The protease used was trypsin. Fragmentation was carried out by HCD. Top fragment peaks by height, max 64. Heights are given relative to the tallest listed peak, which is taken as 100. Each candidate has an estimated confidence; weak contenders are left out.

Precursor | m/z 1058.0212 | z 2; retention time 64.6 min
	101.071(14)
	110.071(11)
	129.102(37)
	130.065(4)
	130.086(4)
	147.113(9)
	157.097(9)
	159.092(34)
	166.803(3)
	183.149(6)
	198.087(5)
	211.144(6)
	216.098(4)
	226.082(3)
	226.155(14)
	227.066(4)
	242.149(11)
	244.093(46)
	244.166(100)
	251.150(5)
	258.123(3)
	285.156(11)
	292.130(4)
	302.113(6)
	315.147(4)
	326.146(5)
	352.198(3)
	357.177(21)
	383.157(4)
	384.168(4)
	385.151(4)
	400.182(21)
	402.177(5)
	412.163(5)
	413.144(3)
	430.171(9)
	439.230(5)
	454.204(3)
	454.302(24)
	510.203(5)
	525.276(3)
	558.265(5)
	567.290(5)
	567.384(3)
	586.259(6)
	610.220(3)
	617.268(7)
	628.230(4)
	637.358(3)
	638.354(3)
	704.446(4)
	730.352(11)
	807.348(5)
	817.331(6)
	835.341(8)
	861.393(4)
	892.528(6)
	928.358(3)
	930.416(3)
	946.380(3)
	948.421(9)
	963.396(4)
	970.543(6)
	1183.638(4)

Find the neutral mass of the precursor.
It is 2114.028 Da, since (m/z − 1.00728) × 2 gives that value.

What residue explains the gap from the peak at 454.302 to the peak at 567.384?
Measured gap 113.082 versus residue mass 113.084: a match to leucine or isoleucine (L/I).

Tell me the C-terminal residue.
K (lysine).

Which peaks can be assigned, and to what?
101.071: imm(Q)
110.071: imm(H)
129.102: a1
130.086: y1-NH3
147.113: y1
157.097: b1
159.092: imm(W)
183.149: IP-CO internal
198.087: QS-H2O internal
211.144: IP internal
216.098: QS internal
226.155: y2-H2O
244.093: QD internal
244.166: y2
251.150: HI internal
285.156: b2
292.130: YQ internal
302.113: DW internal
315.147: WQ internal
326.146: STH internal
352.198: THI internal
383.157: b3-NH3
384.168: WQS-H2O internal
400.182: b3
402.177: WQS internal
430.171: QDW internal
439.230: STHI internal
454.204: QSTH internal
454.302: y4
510.203: QSMY internal
558.265: a4
567.384: y5
586.259: b4
704.446: y6
892.528: y8
1183.638: y10

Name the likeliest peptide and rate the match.
[Carbamyl]-IQDWQSMYQSTHIPIPK (99%)

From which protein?
WASH complex subunit 5 (WASHC5, Q12768), residues 794 to 810.